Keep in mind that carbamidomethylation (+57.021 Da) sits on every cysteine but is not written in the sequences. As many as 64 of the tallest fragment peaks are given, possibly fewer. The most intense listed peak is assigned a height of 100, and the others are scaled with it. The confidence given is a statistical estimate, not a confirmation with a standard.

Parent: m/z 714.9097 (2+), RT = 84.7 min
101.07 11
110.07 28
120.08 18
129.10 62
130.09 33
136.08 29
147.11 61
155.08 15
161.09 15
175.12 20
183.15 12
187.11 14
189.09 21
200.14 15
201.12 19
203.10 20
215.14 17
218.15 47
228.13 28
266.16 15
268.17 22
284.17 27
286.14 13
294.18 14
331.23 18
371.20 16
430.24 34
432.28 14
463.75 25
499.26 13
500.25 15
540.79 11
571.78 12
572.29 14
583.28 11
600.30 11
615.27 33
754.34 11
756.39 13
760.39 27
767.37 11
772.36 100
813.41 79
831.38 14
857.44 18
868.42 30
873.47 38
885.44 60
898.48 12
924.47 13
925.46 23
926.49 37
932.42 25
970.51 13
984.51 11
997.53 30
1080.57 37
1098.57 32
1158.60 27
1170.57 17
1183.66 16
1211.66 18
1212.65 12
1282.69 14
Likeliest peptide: IRDDDVVLATLAK
Match probability: 0.99
PTMs: none
Precursor mass error: +4.5 ppm
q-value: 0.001
Order taken from the database: I1-D4
Marked peaks: 147.11 is y1; 218.15 is y2; 331.23 is y3; 432.28 is y4; 500.25 is b4; 615.27 is b5; 813.41 is b7; 926.49 is b8; 463.75 is b8^2+; 997.53 is b9; 499.26 is b9^2+; 1098.57 is b10; 1211.66 is b11; 1282.69 is b12; 129.10 is y1-18; 130.09 is y1-17; 200.14 is y2-18; 201.12 is y2-17; 1080.57 is b10-18; 540.79 is b10-18^2+

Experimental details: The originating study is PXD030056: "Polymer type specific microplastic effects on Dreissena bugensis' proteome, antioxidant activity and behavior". The sample was sourced from Dreissena rostriformis bugensis. Sample conditions: material: digestive gland. The protease used was trypsin. The measurements were made on Q Exactive HF-X.